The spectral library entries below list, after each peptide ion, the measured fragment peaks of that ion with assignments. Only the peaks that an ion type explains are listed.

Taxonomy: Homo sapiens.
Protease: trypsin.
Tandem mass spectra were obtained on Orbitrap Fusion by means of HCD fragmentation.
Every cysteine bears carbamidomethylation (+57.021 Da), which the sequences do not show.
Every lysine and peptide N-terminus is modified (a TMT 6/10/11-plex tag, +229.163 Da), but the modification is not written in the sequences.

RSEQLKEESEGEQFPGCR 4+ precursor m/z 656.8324
120.080 553 immonium F
175.118 213 y1
230.169 192 whole tag
245.115 234 y4^2
392.170 152 y3
443.934 81 b7^3
472.196 188 y4-NH3
486.946 148 b8^3
489.222 999 y4
558.972 111 b10^3
577.979 136 b11^3
620.994 256 b12^3
636.287 263 y5
652.573 71 p-NH3^4
652.827 91 p-NH3^4+i
663.679 222 b13^3
729.919 70 b8^2
730.416 76 b8^2+i
747.319 101 y6-NH3
764.343 129 y6
837.953 87 b10^2
866.469 96 b11^2
930.988 271 b12^2
950.412 101 y8
995.016 151 b13^2
Certainty: very high

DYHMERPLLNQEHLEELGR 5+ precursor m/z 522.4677
136.075 395 immonium Y
175.119 475 y1
230.169 889 whole tag
345.191 999 b1
474.264 493 y4
480.264 234 a2
508.256 348 b2
603.308 963 y5
692.869 235 b9^2
716.394 608 y6
749.887 451 b10^2
813.912 243 b11^2
853.454 242 y7
878.437 398 b12^2
Certainty: very high

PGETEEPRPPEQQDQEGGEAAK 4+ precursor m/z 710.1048
187.072 164 GE internal
230.170 719 whole tag
244.092 218 QD internal
376.275 999 y1
447.313 954 y2
513.292 146 b3
518.350 739 y3
563.294 268 b8^2
614.335 108 b4
647.391 150 y4
704.407 153 y5
724.863 480 b11^2
743.379 202 b5
761.440 305 y6
788.894 311 b12^2
852.925 190 b13^2
872.419 320 b6
901.932 144 b14-NH3^2
910.439 682 b14^2
974.468 164 b15^2
1038.991 168 b16^2
1108.552 107 b8-NH3
1160.527 105 b19^2
Certainty: very high